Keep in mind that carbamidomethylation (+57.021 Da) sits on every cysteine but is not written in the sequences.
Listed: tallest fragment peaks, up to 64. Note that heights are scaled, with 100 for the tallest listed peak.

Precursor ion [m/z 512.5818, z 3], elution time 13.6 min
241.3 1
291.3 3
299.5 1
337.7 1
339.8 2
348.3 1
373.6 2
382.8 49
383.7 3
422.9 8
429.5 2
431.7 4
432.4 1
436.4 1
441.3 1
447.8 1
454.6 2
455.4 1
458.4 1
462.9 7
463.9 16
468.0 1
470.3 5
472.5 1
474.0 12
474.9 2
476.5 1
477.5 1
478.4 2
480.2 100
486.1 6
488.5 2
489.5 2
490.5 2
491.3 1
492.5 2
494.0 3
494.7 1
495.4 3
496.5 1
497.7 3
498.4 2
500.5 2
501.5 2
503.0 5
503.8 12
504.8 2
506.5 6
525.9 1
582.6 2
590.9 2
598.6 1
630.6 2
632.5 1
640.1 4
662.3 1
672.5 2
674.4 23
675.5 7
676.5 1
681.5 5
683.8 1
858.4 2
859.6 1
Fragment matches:
674.4,y_6
681.5,b_12^2
590.9,y_11-98^2
382.8,b_7-98^2 or b_10^3
480.2,precursor-98^3
675.5,y_6 iso1
Best match: TRPRSPS[Phospho]PVSSER
Confidence in the match: 65%
Runners-up: TRPRS[Phospho]PSPVSSER, probability 35%
The fragments leave the site open.
Protein match: Titin (Ttn, A2ASS6)
Protein positions: 34103-34115
Organism: Mus musculus
Measured neutral mass: 1534.724 Da

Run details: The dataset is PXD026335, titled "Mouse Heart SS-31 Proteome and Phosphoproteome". Species of origin: Mus musculus. Digestion: trypsin. Fragmentation type: CID. Fragment m/z values are accurate only to about 0.5.